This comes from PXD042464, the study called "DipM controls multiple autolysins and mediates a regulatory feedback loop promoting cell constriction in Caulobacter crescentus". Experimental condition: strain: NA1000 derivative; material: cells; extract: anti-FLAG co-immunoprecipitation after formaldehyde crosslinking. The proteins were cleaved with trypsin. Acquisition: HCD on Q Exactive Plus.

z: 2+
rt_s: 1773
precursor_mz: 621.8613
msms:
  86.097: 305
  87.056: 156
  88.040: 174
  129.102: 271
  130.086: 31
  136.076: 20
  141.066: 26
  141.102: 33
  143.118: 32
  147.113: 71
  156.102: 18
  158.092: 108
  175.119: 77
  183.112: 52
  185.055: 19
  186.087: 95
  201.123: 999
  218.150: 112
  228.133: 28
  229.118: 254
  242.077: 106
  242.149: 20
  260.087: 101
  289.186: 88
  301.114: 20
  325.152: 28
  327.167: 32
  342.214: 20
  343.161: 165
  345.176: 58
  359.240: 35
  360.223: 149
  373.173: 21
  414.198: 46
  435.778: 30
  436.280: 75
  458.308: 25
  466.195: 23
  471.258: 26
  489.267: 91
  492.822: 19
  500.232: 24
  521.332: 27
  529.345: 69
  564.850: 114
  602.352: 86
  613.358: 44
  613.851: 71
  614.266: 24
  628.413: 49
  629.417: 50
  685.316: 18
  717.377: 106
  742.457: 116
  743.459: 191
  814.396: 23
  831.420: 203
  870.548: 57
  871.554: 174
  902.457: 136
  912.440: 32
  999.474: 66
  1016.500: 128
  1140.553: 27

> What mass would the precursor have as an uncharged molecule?
Neutral mass = 2 × (m/z − 1.00728) = 1241.708 Da.

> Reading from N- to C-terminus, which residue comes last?
Arginine, symbol R.

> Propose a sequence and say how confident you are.
DSGIKNVAVALR (confidence 0.99)

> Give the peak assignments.
- Imm-L/I, 86.097
- Imm-N, 87.056
- a(1), 88.040
- y(1)-NH3, 158.092
- y(1), 175.119
- b(2)-H2O, 185.055
- b(3)-H2O, 242.077
- int AVA, 242.149
- b(3), 260.087
- y(3)-NH3, 342.214
- a(4), 345.176
- y(3), 359.240
- b(4), 373.173
- y(8)²⁺, 435.778
- y(4), 458.308
- y(5), 529.345
- y(6), 628.413
- y(7), 742.457
- y(8), 870.548

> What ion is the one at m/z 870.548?
m/z: 870.548 | Ion: y(8) | Description: the last 8 residues (KNVAVALR), charge 1+

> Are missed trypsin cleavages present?
The number of missed sites is 1: after K5.

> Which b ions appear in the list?
b3 and b4.